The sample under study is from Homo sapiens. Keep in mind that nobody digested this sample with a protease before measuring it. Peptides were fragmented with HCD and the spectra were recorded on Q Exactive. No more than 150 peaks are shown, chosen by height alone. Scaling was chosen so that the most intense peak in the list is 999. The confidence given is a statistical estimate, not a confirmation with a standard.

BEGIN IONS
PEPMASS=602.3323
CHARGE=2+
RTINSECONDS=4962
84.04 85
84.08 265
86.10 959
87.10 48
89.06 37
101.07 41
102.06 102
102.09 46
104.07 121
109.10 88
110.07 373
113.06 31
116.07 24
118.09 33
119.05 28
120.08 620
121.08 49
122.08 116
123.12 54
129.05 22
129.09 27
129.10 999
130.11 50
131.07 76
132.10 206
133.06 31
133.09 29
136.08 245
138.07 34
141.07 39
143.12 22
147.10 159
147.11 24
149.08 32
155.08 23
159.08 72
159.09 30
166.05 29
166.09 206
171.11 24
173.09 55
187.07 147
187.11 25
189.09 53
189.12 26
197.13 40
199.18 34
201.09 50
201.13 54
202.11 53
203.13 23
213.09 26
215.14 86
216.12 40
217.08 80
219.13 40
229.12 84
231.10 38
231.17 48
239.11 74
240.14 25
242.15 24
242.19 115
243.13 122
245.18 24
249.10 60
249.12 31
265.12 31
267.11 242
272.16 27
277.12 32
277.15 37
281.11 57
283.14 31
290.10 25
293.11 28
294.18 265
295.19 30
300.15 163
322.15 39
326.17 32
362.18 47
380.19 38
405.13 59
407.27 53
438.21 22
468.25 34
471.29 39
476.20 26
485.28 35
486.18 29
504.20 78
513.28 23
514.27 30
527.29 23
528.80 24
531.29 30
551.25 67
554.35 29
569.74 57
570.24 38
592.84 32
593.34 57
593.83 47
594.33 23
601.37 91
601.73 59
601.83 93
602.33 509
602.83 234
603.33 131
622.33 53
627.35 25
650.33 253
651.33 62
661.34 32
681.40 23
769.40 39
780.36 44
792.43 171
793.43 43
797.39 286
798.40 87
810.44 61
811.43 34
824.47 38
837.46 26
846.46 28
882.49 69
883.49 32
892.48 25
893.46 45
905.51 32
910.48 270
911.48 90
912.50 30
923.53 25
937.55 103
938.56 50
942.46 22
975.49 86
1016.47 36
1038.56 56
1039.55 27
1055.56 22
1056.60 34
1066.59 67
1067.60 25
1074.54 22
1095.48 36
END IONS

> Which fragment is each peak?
{"84.04": "Imm-E-H2O", "84.08": "Imm-K-NH3", "86.10": "Imm-L/I", "87.10": "Imm-L/I+i", "102.06": "Imm-E", "110.07": "Imm-H", "120.08": "Imm-F", "121.08": "Imm-F+i", "143.12": "int LG-CO", "166.09": "y1", "171.11": "int LG", "215.14": "int EL-CO", "239.11": "a2", "242.19": "int LK", "243.13": "int EL", "249.10": "b2-H2O", "267.11": "b2", "277.15": "y2-NH3", "294.18": "y2", "295.19": "y2+i", "300.15": "int ELG", "362.18": "b3-H2O", "380.19": "b3", "407.27": "y3", "551.25": "b5", "602.33": "parent²⁺", "602.83": "parent²⁺+i", "622.33": "a6", "650.33": "b6", "651.33": "b6+i", "769.40": "a7", "797.39": "b7", "798.40": "b7+i", "824.47": "y7", "882.49": "a8", "883.49": "a8+i", "892.48": "b8-H2O", "893.46": "b8-NH3", "910.48": "b8", "911.48": "b8+i", "937.55": "y8", "938.56": "y8+i", "1066.59": "y9", "1067.60": "y9+i"}

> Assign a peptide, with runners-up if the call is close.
{"HELGNVFLKF": "99%"}

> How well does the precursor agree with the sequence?
The computed m/z is 602.3297; the error is therefore +4.4 ppm.